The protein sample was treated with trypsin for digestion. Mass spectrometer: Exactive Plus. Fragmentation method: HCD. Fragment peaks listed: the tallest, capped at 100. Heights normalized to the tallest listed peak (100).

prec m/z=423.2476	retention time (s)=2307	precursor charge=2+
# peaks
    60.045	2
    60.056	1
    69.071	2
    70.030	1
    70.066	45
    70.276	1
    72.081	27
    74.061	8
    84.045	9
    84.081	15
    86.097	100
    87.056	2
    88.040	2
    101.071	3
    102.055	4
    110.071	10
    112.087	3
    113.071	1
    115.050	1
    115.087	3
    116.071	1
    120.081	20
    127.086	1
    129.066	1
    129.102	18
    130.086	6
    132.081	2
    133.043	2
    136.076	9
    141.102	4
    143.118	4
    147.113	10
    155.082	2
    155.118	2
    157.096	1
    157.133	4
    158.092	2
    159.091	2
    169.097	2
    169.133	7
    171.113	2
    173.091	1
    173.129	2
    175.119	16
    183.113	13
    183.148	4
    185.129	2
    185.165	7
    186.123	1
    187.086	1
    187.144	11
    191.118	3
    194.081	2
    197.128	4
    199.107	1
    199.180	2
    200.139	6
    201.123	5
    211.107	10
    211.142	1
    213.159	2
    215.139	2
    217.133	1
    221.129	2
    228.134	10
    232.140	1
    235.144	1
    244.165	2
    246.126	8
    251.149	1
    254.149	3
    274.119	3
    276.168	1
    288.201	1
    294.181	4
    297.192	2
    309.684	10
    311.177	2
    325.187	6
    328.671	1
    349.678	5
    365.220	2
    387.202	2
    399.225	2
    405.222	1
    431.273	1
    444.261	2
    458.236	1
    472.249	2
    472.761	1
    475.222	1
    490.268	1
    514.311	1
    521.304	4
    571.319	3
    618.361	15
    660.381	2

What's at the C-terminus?
Lysine (K)

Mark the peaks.
86.097 -> Imm-L/I, 70.066 -> Imm-P, 72.081 -> Imm-V, 120.081 -> Imm-F, 129.102 -> y1-H2O, 84.081 -> Imm-K-NH3, 618.361 -> y6, 147.113 -> y1, 309.684 -> y6²⁺, 228.134 -> b2, 211.107 -> b2-NH3, 169.133 -> int(PV-CO), 130.086 -> y1-NH3, 325.187 -> b3, 200.139 -> a2, 294.181 -> y2, 521.304 -> y5, 197.128 -> int(PV), 254.149 -> int(PVG), 101.071 -> int(GA-CO), 297.192 -> a3, 87.056 -> Imm-N, 365.220 -> y3, 129.066 -> int(GA), 157.096 -> int(VG), 276.168 -> y2-H2O

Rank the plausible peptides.
1. LNPVGAFK (confidence 0.95)

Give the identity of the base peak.
Peak at m/z 86.097, assigned Imm-L/I: the immonium ion of leucine or isoleucine.

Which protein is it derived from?
BREX-3 system P-loop-containing protein BrxF (Moth_0637, Q2RKS4), residues 95 to 102.

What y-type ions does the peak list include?
y1, y2, y3, y5 and y6.